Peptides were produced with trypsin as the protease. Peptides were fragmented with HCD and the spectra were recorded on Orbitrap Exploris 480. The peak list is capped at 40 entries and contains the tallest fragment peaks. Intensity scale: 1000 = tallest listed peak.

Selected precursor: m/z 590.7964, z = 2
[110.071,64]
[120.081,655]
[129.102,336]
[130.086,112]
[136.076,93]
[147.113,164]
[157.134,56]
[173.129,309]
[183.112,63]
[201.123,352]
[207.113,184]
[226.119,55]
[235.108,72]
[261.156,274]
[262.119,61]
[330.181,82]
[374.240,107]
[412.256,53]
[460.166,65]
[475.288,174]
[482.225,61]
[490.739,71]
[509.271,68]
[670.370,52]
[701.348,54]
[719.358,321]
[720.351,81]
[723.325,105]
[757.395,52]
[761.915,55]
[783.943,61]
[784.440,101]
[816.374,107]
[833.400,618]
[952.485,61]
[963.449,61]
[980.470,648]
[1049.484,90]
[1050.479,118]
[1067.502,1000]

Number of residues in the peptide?
The peptide is 10 residues long.

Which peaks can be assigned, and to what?
147.113 -> y1 | 261.156 -> y2 | 374.240 -> y3 | 475.288 -> y4 | 719.358 -> y6 | 833.400 -> y7 | 980.470 -> y8 | 490.739 -> y8^2+ | 1067.502 -> y9 | 201.123 -> b2 | 129.102 -> y1-H2O | 130.086 -> y1-NH3 | 701.348 -> y6-H2O | 816.374 -> y7-NH3 | 963.449 -> y8-NH3 | 482.225 -> y8-NH3^2+ | 1049.484 -> y9-H2O | 1050.479 -> y9-NH3 | 183.112 -> b2-H2O | 330.181 -> b3-H2O | 173.129 -> a2 | 207.113 -> int. SF-CO | 235.108 -> int. SF | 262.119 -> int. FN | 460.166 -> int. NEDT | 120.081 -> imm. F

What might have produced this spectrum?
ISFNEDTINK (prob. 99%)

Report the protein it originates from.
(P)ppGpp synthetase I, SpoT/RelA (Celly_0277, F0RH74, Cellulophaga lytica), residues 514 to 523.